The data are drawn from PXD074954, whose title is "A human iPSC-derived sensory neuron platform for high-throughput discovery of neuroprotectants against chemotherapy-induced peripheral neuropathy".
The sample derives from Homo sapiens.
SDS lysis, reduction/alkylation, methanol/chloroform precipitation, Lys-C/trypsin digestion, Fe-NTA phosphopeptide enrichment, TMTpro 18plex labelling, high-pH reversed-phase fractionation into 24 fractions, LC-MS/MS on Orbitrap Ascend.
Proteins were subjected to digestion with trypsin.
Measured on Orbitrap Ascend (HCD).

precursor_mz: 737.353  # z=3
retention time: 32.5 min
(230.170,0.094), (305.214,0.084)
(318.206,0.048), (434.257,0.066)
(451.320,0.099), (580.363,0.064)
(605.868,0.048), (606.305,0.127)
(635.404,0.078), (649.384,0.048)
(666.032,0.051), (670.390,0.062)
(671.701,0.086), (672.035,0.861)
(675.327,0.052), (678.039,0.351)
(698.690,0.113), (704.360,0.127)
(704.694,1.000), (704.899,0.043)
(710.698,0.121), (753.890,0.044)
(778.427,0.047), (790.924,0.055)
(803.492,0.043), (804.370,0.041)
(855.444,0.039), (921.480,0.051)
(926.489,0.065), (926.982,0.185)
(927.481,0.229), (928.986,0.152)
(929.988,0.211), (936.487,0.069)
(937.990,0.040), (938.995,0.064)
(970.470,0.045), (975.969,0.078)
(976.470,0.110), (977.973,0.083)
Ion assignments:
y1	451.320
y2	580.363
b1	434.257
b3	606.305
y3-H3PO4	649.384
y4-H3PO4	778.427
y5-H3PO4(2+)	605.868
y6-H3PO4(2+)	670.390
y7-H3PO4(2+)	753.890
b4-H3PO4	675.327
b5-H3PO4	804.370
prec-H3PO4(3+)	704.694
intact tag	305.214
Suggested sequence: (tmtpro)-EGDS(ph)EK(tmtpro)ES(ph)EK(tmtpro)
Probability correct: 99%
Elemental formula: C68[13C]21H149N15[15N]6O38P2
Theoretical neutral mass: 2209.0374 Da
Bonds covered: 4 of 9
Organism: Homo sapiens
Precursor neutral mass: 2209.037 Da
Order not fixed by the main ion series: G2-D3, S4-S8